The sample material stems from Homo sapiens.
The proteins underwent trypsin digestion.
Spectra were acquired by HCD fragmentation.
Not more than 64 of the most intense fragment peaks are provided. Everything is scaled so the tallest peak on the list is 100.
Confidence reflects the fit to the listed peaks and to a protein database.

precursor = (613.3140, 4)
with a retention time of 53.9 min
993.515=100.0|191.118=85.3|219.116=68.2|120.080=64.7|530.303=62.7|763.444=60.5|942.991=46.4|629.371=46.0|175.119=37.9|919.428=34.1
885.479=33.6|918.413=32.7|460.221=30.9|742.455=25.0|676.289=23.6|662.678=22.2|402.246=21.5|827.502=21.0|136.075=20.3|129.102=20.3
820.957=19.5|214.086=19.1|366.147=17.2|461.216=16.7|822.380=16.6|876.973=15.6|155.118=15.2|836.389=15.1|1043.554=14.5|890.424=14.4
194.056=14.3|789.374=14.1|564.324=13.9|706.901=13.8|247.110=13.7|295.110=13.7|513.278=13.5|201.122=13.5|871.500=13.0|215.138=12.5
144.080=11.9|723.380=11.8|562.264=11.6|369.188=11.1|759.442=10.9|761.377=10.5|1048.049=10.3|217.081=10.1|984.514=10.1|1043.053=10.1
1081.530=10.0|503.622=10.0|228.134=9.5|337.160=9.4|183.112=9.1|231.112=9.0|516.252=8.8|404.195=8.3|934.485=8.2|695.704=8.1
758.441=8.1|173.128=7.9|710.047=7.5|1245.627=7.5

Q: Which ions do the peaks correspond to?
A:
175.119  y1 +R
402.246  y3 +QV
530.303  y4 +Q
629.371  y5 +V
742.455  y6 +L
871.500  y7 +E
706.901  y11²⁺
763.444  y12²⁺ +I
820.957  y13²⁺ +D
885.479  y14²⁺ +E
942.991  y15²⁺ +D
993.515  y16²⁺ +T
662.678  y16³⁺
1043.053  y17²⁺ +V
695.704  y17³⁺
366.147  b3 +AFM[Oxidation]
513.278  y4-NH3
876.973  y14-NH3²⁺
934.485  y15-NH3²⁺
984.514  y16-H2O²⁺
191.118  a2
173.128  internal-VT-CO
183.112  internal-VT-H2O
201.122  internal-VT
217.081  internal-TD
219.116  internal-M[Oxidation]V-CO
228.134  internal-VQ
247.110  internal-M[Oxidation]V
295.110  internal-FM[Oxidation]
120.080  F immonium
1043.554  y17²⁺ M+1

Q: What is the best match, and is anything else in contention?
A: AFM[Oxidation]VTDEDIRKQEELVQQVR
ID confidence: 99%

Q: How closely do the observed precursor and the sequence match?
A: The theoretical value, m/z 613.3141, yields a relative error of -0.1 ppm.